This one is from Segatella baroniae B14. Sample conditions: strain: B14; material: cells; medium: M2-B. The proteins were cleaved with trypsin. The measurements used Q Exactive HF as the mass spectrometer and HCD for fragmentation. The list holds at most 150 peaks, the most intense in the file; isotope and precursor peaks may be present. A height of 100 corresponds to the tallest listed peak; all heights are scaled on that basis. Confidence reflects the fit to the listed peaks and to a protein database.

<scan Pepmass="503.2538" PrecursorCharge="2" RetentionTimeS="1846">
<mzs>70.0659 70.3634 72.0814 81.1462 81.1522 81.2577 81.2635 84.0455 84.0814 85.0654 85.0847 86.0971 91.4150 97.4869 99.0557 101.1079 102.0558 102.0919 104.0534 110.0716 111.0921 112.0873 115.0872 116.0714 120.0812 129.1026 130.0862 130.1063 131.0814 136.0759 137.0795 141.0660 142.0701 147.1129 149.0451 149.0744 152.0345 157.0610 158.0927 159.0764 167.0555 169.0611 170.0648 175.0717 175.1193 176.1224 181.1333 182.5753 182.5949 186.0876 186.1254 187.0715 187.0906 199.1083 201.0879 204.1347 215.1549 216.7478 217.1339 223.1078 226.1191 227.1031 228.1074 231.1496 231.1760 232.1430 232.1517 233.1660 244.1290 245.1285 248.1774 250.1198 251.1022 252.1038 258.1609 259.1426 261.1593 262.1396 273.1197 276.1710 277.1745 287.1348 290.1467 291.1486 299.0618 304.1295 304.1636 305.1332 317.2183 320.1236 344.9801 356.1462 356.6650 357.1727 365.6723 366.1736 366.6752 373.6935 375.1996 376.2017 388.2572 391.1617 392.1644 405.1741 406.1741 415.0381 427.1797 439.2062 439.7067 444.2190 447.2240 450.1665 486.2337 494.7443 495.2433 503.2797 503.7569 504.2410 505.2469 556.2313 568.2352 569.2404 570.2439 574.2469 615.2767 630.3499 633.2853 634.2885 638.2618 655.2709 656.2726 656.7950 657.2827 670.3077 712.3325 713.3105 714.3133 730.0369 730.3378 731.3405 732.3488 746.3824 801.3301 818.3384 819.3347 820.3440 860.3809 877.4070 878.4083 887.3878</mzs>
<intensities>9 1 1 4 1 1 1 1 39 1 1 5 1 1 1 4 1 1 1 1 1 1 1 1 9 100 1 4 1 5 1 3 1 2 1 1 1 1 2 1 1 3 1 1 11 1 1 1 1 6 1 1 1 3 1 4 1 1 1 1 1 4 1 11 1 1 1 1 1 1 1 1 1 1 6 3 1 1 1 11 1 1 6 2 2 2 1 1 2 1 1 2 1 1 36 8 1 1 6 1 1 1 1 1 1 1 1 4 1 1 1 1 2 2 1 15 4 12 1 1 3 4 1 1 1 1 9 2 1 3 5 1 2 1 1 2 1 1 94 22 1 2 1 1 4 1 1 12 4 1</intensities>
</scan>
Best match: KFPEEAER
Probability: 99%
Modified residues: none | Chemical formula: C44H68N12O15 | Calculated monoisotopic mass: 1004.4927 Da | Mass error: +0.3 ppm | Explained intensity: 55% | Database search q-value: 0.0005 | Protein: TPR domain protein (PBR_1107, D8E017) | Species: Segatella baroniae | Neutral mass: 1004.493 Da
Identified fragments: Imm-P at 70.0659, Imm-E-H2O at 84.0455, Imm-K-NH3 at 84.0814, Imm-K-NH3 M+1 at 85.0847, a1 at 101.1079, Imm-E at 102.0558, Imm-R-NH3 at 112.0873, Imm-F at 120.0812, y1-NH3 at 158.0927, y1 at 175.1193, y1 M+1 at 176.1224, int PE-CO at 199.1083, int EA at 201.0879, int FP-CO at 217.1339, int PE at 227.1031, int PE M+1 at 228.1074, int FP at 245.1285, a2 at 248.1774, b2-H2O at 258.1609, b2-NH3 at 259.1426, b2 at 276.1710, b2 M+1 at 277.1745, y2-NH3 at 287.1348, y2 at 304.1636, int PEE at 356.1462, y6-H2O++ at 356.6650, y6++ at 365.6723, y6++ M+1 at 366.1736, y6++ M+2 at 366.6752, y3 at 375.1996, y3 M+1 at 376.2017, int PEEA at 427.1797, y7++ at 439.2062, y7++ M+1 at 439.7067, y4-H2O at 486.2337, p-NH3++ at 494.7443, p-NH3++ M+1 at 495.2433, y5-H2O at 615.2767, y5 at 633.2853, y5 M+1 at 634.2885, y6-H2O at 712.3325, y6-NH3 at 713.3105, y6-NH3 M+1 at 714.3133, y6 at 730.3378, y6 M+1 at 731.3405, y6 M+2 at 732.3488, y7-NH3 at 860.3809, y7 at 877.4070, y7 M+1 at 878.4083
Likely also present: ANYSYDDR [z=2] - b2 at 186.0876, y2 at 290.1467, y3 at 405.1741, y4 at 568.2352, y5 at 655.2709, y6 at 818.3384